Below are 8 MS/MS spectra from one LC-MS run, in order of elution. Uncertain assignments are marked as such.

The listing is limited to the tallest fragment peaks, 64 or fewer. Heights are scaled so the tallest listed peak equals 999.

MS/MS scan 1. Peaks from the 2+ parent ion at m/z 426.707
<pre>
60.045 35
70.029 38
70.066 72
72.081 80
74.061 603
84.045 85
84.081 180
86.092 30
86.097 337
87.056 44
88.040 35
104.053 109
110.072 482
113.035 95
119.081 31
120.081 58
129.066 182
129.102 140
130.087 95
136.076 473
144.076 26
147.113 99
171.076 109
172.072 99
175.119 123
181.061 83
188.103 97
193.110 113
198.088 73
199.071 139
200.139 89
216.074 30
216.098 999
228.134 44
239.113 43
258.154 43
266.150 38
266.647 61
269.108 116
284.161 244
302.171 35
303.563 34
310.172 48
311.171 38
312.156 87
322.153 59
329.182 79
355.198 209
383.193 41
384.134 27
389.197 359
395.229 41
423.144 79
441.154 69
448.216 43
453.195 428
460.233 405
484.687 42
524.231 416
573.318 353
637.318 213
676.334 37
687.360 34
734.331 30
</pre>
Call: TNLAMM[Oxidation]R
Posterior probability: 0.95
Could also be: none
Calculated monoisotopic mass: 851.3993 Da; Intensity explained: 58%
Matched peaks: a1 at 74.061, imm(L/I) at 86.097, imm(N) at 87.056, imm(M) at 104.053, y1 at 175.119, a2 at 188.103, b2-H2O at 198.088, b2-NH3 at 199.071, internal NL-CO at 200.139, b2 at 216.098, internal NL at 228.134, y2-CH4SO at 258.154, b3-H2O at 311.171, b3-NH3 at 312.156, y2 at 322.153, b3 at 329.182, b4-NH3 at 383.193, y3-CH4SO at 389.197, y3 at 453.195, y4-CH4SO at 460.233, y4 at 524.231, y5-CH4SO at 573.318, y5 at 637.318, y6-CH4SO at 687.360, y6-NH3 at 734.331

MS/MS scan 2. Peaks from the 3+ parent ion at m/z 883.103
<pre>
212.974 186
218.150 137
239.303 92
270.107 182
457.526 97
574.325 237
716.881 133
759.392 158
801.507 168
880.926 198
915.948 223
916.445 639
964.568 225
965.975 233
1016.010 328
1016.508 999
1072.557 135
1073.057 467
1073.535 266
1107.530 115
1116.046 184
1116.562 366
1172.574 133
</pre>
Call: GTEQSITVAQDEGIRPN[Deamidated]TTMEGLAK
Posterior probability: 0.75
Could also be: GTEQSITVAQ[Deamidated]DEGIRPNTTMEGLAK [0.10]; anything else [0.15]
Matched peaks, taking the likeliest candidate: y2 at 218.150, b3-H2O at 270.107, y14++ at 759.392, y16++ at 880.926, y17++ at 916.445, y18++ at 965.975, y19++ at 1016.508, y20++ at 1073.057, y21++ at 1116.562

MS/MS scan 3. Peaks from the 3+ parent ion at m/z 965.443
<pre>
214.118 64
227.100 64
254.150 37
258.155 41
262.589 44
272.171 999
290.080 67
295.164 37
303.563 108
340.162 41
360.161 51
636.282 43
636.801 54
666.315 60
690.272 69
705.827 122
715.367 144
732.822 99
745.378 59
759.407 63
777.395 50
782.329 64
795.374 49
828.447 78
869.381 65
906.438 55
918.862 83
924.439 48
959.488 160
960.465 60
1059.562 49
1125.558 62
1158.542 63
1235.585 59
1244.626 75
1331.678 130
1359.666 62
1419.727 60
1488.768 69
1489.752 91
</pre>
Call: C[Propionamide]DLSYLHTSHC[Trioxidation]LASGEVMISALGDPR
Posterior probability: 0.35
Could also be: anything else [0.65]
Matched peaks: y2 at 272.171, b2 at 290.080, b11++ at 690.272, y7 at 715.367, b13++ at 782.329, y8 at 828.447, b16++ at 918.862, y9 at 959.488, y12 at 1244.626, y13 at 1331.678

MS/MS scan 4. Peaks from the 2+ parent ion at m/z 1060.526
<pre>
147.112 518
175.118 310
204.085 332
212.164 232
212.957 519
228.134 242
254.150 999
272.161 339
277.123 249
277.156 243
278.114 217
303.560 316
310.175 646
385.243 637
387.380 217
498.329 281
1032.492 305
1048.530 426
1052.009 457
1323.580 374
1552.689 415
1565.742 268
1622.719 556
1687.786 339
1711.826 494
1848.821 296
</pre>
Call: ATVLLADINDFSTVNDVYK with a sodium ion in place of a proton (+21.982 Da); the site is not settled
Posterior probability: 0.40
Could also be: anything else [0.60]
Matched peaks: y1 at 147.112, internal IN at 228.134, b3-H2O at 254.150, b3 at 272.161, y2 at 310.175, b4 at 385.243, b5 at 498.329, b10 at 1048.530, precursor-NH3++ at 1052.009, y11 at 1323.580, y14 at 1622.719, b16 at 1711.826

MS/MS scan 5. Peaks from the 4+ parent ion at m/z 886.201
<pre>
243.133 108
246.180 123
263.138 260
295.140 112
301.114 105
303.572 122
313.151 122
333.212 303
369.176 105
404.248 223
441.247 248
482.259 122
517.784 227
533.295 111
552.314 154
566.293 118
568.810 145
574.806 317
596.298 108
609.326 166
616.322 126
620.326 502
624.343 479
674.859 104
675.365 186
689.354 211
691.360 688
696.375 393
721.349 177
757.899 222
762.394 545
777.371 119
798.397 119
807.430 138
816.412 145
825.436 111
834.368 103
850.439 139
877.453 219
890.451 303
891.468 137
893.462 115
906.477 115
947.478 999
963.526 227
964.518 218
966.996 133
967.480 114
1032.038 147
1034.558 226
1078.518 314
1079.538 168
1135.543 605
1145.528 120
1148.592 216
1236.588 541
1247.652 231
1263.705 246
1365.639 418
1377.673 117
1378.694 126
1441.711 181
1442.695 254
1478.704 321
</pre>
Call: KPSQPASPGLANVTTTVEGNILETGMGQAASEASVK via the M+1 peak
Posterior probability: 0.98
Could also be: none
Calculated monoisotopic mass: 3539.7777 Da; Intensity explained: 71%
Matched peaks: internal LE at 243.133, y2 at 246.180, internal PSQ-H2O at 295.140, internal EGN at 301.114, internal PSQ at 313.151, y3 at 333.212, y4 at 404.248, b4 at 441.247, b10++ at 482.259, b11++ at 517.784, y5 at 533.295, internal PGLANV at 552.314, b12-NH3++ at 566.293, b12++ at 574.806, b6 at 609.326, y6 at 620.326, b13++ at 624.343, b14++ at 674.859, b14++ M+1 at 675.365, y7 at 691.360, b7 at 696.375, y8 at 762.394, b17++ at 825.436, b9 at 850.439, y9 at 890.451, y10 at 947.478, b10 at 963.526, b20-NH3++ at 966.996, b21++ at 1032.038, b11 at 1034.558, y11 at 1078.518, y12 at 1135.543, b12 at 1148.592, y13 at 1236.588, b13 at 1247.652, y14 at 1365.639, y15 at 1478.704

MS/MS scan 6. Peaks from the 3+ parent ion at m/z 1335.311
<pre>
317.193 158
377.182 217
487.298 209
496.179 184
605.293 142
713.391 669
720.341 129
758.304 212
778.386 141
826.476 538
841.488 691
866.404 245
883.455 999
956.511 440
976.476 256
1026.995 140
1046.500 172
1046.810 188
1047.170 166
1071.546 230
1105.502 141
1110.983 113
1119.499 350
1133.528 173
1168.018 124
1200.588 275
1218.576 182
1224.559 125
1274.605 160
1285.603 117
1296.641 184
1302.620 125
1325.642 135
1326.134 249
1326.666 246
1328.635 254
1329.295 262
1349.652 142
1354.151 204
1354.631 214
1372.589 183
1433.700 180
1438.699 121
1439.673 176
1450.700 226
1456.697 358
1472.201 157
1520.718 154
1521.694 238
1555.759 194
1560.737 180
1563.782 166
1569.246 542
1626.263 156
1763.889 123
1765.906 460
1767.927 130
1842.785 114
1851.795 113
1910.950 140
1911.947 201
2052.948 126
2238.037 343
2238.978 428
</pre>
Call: VYNLDFNPPHVHGMDDVTGEPLVQQEDDKPEAVAAR via the M+1 peak
Posterior probability: 0.99
Could also be: none
Calculated monoisotopic mass: 4001.8854 Da; Intensity explained: 63%
Matched peaks: y3 at 317.193, b3 at 377.182, y5 at 487.298, b5 at 605.293, y7 at 713.391, y13-NH3++ at 720.341, y14++ at 778.386, y8 at 841.488, b7 at 866.404, y16++ at 883.455, y9 at 956.511, y18++ at 976.476, y19++ at 1026.995, y10 at 1071.546, b20-NH3++ at 1110.983, b20++ at 1119.499, b21++ at 1168.018, y11 at 1200.588, b22++ at 1224.559, y24++ at 1285.603, b11 at 1296.641, y12 at 1328.635, precursor-NH3+++ at 1329.295, y25++ at 1354.151, b12 at 1433.700, y13-H2O at 1438.699, y13-NH3 at 1439.673, y13 at 1456.697, y27++ at 1472.201, y28++ at 1520.718, y14 at 1555.759, y29-NH3++ at 1560.737, y29++ at 1569.246, y30++ at 1626.263, y16 at 1765.906, b16 at 1851.795

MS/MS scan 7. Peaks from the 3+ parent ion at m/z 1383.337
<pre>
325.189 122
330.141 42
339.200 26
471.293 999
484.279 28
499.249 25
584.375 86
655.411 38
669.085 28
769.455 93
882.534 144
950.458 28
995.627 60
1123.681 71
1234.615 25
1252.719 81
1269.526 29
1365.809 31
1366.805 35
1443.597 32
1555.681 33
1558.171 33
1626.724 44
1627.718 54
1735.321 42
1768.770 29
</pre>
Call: EFASQNPDC[Propionamide]LEHLAASSGTGSSDFEQLEQILNAIPQVK via the M+3 peak
Posterior probability: 0.85
Could also be: anything else [0.15]
Calculated monoisotopic mass: 4143.9695 Da; Intensity explained: 88%
Matched peaks: internal PQV at 325.189, b3-H2O at 330.141, internal IPQ at 339.200, y4 at 471.293, internal QLEQ at 499.249, y5 at 584.375, y6 at 655.411, y7 at 769.455, y8 at 882.534, y9 at 995.627, y10 at 1123.681, y11 at 1252.719, y12 at 1365.809, y12 M+1 at 1366.805, b13 at 1555.681, b14 at 1626.724, b14 M+1 at 1627.718

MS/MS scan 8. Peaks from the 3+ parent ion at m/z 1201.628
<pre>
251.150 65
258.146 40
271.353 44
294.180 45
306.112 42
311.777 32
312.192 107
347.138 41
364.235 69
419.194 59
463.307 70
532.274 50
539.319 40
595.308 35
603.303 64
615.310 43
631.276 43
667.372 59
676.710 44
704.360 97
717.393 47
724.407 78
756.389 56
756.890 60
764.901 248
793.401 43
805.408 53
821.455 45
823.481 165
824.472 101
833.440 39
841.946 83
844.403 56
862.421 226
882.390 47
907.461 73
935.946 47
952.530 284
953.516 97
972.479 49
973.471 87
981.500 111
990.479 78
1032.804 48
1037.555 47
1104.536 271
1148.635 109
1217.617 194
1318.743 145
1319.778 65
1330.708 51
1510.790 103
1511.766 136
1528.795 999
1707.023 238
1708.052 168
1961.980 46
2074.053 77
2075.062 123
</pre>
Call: LHLVNFVEPVGLN[Deamidated]YSMFIPTLLNQGTTAQQEK
Posterior probability: 0.65
Could also be: LHLVNFVEPVGLNYSMFIPTLLNQGTTAQQEK via the M+1 peak [0.25]
Matched peaks, taking the likeliest candidate: b2 at 251.150, y2-H2O at 258.146, internal IPT-H2O at 294.180, internal IPT at 312.192, b3 at 364.235, b4 at 463.307, y4 at 532.274, internal PTLLN at 539.319, y5 at 603.303, internal PTLLNQ at 667.372, y6 at 704.360, b13++ at 717.393, b6 at 724.407, y14-NH3++ at 756.389, y14-NH3++ M+1 at 756.890, y14++ at 764.901, y7 at 805.408, y15++ at 821.455, b7 at 823.481, b15-H2O++ at 833.440, y8-H2O at 844.403, y8 at 862.421, b8 at 952.530, y9-H2O at 972.479, y9-NH3 at 973.471, b17++ at 981.500, y9 at 990.479, y10 at 1104.536, b10 at 1148.635, y11 at 1217.617, b12 at 1318.743, y12 at 1330.708, y14-H2O at 1510.790, y14-NH3 at 1511.766, y14 at 1528.795, b17 at 1961.980, b18 at 2075.062

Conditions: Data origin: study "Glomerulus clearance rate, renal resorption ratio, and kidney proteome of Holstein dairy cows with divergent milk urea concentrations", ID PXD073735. The sample originates from Bos taurus. The sample: strain: German Holstein; material: kidney cortex and medulla; medium: total mixed ration, 15% crude protein. Proteolytic enzyme: trypsin. MS used: Q Exactive HF.